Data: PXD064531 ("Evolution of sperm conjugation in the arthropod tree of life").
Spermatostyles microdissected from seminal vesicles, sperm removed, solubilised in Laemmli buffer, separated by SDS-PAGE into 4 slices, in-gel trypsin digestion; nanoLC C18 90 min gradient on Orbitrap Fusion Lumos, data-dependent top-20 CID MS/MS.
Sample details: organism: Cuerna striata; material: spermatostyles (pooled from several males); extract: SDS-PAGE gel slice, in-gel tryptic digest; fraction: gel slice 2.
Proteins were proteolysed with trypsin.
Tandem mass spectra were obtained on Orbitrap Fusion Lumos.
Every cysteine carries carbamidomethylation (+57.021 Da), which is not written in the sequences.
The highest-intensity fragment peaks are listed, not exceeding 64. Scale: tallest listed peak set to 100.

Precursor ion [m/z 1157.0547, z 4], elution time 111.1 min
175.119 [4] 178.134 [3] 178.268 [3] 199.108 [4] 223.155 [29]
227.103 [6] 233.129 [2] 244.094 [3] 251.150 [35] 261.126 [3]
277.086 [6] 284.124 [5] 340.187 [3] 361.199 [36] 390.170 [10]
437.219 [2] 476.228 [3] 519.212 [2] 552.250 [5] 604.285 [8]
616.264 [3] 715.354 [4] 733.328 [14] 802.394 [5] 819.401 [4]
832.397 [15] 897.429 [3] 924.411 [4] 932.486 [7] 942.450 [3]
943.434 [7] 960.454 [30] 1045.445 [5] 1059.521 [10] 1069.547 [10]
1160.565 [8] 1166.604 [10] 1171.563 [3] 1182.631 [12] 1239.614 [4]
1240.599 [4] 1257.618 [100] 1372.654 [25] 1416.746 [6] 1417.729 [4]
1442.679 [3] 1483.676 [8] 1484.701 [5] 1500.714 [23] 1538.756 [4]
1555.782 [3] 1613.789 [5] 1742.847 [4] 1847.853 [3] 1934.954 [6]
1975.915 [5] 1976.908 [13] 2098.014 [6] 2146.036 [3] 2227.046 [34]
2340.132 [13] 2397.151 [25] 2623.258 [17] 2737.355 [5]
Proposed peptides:
* HLPYGFSPAVLPHPEYEYELGPEIM[+15.9949]EIQDPTVQVEQDWR (prob. 0.99)
Modifications: oxidation on M25
Formula: C212H306N50O65S
Calculated monoisotopic mass: 4624.1897 Da
Bond coverage: 26 of 38
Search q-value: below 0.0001
Protein: Uncharacterized protein (g.19950, A0A1B6F1Q0)
Order not shown by the fragments: H1-L2, P3-F6, P8-V10, P12-H13, P14-E17, P22-E23, I24-M25
Labelled peaks: y1 at 175.119; int. PT at 199.108; a2 at 223.155; int. PE at 227.103; int. PY-CO at 233.129; int. QD at 244.094; b2 at 251.150; int. PY at 261.126; int. M[+15.9949]E at 277.086; int. GPE at 284.124; int. PEI at 340.187; y2 at 361.199; int. PEY at 390.170; y3 at 476.228; int. PEYE at 519.212; int. PYGFS at 552.250; y4 at 604.285; int. PEIM[+15.9949]E at 616.264; b6 at 715.354; y5 at 733.328; b7 at 802.394; y6 at 832.397; y7-H2O at 942.450; y7-NH3 at 943.434; y7 at 960.454; y8 at 1059.521; b10 at 1069.547; y9 at 1160.565; b11 at 1182.631; y10-H2O at 1239.614; y10-NH3 at 1240.599; y10 at 1257.618; y11 at 1372.654; b13 at 1416.746; y12-NH3 at 1483.676; y12 at 1500.714; y13 at 1613.789; y14 at 1742.847; b17 at 1934.954; b18 at 2098.014; b19 at 2227.046; b20 at 2340.132; b21 at 2397.151; b23 at 2623.258